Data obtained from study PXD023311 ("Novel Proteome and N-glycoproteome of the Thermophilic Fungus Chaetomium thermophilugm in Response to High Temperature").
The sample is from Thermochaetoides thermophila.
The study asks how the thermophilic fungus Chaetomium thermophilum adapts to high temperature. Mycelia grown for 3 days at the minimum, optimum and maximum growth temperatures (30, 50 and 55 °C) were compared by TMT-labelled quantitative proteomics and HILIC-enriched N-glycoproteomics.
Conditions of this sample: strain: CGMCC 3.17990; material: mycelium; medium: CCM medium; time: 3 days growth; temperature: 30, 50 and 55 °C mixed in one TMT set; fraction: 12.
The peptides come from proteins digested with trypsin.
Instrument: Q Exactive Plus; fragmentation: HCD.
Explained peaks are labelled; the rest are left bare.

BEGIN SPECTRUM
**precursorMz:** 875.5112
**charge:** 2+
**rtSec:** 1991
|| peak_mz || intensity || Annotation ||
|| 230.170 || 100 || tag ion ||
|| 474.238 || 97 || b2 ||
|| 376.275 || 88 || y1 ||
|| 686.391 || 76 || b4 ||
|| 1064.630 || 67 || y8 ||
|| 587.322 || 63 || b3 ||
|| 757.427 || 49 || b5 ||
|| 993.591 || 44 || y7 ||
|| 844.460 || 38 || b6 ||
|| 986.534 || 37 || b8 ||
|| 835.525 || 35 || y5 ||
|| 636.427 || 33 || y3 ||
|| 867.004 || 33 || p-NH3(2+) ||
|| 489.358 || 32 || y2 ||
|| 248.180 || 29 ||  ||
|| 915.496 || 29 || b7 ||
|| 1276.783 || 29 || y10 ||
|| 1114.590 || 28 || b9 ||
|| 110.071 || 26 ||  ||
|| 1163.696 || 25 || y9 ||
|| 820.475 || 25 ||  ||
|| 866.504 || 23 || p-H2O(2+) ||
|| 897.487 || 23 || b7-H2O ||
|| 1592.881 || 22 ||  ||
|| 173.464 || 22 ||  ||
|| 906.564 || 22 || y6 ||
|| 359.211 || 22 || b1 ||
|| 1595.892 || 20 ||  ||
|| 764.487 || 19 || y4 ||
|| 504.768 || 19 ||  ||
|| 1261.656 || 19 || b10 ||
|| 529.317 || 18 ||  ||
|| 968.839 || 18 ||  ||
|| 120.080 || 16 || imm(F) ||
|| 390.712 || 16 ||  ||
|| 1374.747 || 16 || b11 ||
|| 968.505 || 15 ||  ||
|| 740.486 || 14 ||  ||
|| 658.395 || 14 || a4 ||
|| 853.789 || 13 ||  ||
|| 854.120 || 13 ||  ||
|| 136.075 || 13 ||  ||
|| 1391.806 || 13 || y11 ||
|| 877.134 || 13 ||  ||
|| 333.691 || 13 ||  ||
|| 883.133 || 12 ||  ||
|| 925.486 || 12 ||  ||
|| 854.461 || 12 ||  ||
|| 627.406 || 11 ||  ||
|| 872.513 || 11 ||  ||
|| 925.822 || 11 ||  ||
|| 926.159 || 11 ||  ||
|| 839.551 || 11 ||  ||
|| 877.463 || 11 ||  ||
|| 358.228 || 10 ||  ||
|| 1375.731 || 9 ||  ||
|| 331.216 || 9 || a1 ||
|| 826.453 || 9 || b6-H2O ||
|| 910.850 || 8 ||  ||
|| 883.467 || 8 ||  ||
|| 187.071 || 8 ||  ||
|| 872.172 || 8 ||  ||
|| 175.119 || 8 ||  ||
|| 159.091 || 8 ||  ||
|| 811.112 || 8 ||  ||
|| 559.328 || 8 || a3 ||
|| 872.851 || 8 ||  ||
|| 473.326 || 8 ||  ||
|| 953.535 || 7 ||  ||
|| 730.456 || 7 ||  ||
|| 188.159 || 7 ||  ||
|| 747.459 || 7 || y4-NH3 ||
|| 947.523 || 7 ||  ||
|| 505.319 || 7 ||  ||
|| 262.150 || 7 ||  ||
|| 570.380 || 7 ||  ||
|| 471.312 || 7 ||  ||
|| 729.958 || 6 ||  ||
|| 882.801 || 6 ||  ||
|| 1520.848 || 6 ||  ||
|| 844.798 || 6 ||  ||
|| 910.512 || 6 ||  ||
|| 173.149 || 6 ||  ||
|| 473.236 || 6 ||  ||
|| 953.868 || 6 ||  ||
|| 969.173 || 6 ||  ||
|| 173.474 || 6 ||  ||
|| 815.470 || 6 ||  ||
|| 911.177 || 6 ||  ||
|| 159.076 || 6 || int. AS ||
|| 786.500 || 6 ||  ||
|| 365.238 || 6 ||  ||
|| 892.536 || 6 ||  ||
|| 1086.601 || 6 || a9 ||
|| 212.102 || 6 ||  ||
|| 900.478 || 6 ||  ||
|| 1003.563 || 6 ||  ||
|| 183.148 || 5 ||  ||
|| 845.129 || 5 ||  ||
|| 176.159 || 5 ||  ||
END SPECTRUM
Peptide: [+229.1629]-EDLVASAAQFLK[+229.1629] [almost certain]
Precursor error: +0.0 ppm
Matched intensity: 62%
Cleavages seen: 11 of 11
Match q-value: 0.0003
From protein: Peroxisomal membrane protein PEX14 (CTHT_0043690, G0S8W7)
Species: Chaetomium thermophilum
Measured neutral mass: 1749.008 Da